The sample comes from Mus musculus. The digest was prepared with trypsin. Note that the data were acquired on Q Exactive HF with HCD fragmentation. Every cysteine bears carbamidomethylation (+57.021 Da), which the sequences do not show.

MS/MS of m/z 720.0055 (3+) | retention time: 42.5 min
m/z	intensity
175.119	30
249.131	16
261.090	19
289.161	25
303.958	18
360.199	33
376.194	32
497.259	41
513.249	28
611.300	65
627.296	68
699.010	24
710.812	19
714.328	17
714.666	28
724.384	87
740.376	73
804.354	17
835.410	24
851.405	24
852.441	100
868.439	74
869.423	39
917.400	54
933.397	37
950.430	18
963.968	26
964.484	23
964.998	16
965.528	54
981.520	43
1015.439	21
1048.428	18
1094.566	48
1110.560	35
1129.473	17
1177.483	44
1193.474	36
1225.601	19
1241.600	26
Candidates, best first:
  KM[Oxidation]EGDLNEMEIQLNHANR [likely]
  KMEGDLNEMEIQLNHSNR [long shot]
Fragment annotation (first sequence):
175.119	30	y1
249.131	16	y4^2
261.090	19	EM internal
289.161	25	y2
303.958	18	unknown
360.199	33	y3
376.194	32	unknown
497.259	41	y4
513.249	28	unknown
611.300	65	y5
627.296	68	unknown
699.010	24	unknown
710.812	19	unknown
714.328	17	p-NH3^3
714.666	28	p-NH3^3 M+1
724.384	87	y6
740.376	73	unknown
804.354	17	b7
835.410	24	y7-NH3
851.405	24	unknown
852.441	100	y7
868.439	74	unknown
869.423	39	unknown
917.400	54	unknown
933.397	37	b8
950.430	18	unknown
963.968	26	unknown
964.484	23	unknown
964.998	16	unknown
965.528	54	y8
981.520	43	unknown
1015.439	21	unknown
1048.428	18	unknown
1094.566	48	y9
1110.560	35	unknown
1129.473	17	unknown
1177.483	44	unknown
1193.474	36	b10
1225.601	19	y10
1241.600	26	unknown